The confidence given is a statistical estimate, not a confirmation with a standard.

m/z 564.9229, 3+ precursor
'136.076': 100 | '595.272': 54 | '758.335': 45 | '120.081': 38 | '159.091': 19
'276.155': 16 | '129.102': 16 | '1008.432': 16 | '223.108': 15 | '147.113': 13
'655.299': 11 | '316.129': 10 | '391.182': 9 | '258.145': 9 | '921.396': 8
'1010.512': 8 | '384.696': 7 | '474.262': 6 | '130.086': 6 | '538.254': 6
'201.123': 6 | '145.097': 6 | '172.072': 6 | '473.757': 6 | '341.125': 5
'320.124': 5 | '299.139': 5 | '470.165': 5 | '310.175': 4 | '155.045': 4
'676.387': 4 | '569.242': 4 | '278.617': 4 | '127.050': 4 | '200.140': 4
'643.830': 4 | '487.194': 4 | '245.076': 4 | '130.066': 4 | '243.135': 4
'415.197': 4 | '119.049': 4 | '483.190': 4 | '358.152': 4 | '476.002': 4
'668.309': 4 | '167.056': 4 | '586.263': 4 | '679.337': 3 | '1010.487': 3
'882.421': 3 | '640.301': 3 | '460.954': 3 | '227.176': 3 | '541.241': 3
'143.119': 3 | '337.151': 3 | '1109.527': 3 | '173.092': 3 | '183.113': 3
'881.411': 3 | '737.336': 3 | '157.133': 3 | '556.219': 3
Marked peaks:
mz,ion
147.113,y1 +K
276.155,y2 +E
391.182,y3 +D
538.254,y4 +F
595.272,y5 +G
758.335,y6 +Y
921.396,y7 +Y
1008.432,y8 +S
668.309,y11^2 +EVV
172.072,b2 +GN
358.152,b3 +W
487.194,b4 +E
586.263,b5 +V
129.102,y1-18
130.086,y1-17
258.145,y2-18
130.066,y2-17^2
155.045,b2-17
341.125,b3-17
470.165,b4-17
245.076,int. DE
316.129,int. WE
320.124,int. GFD
415.197,int. WEV
483.190,int. YGFD
120.081,immonium F
136.076,immonium Y
159.091,immonium W
Proposed sequence: GNWEVVSYYGFDEK, 0.99
Modified residues: none; Elemental formula: C79H105N17O25; Theoretical neutral mass: 1691.7468 Da; Cleavages seen: 12 of 13; Taxon: Flavobacterium johnsoniae; Order taken from the database: G1-N2

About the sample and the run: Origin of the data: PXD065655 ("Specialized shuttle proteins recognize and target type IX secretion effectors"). Source species: Flavobacterium johnsoniae. Sample conditions: strain: CJ1827 (streptomycin-resistant derivative of ATCC 17061); material: cell lysate; medium: Casitone Yeast Extract (CYE); extract: anti-GFP co-immunoprecipitation after DSSO cross-linking. Digest: trypsin. Analysis was carried out on Q Exactive Plus. Multiply charged fragments may be listed at their singly charged m/z, since the data were charge-deconvoluted.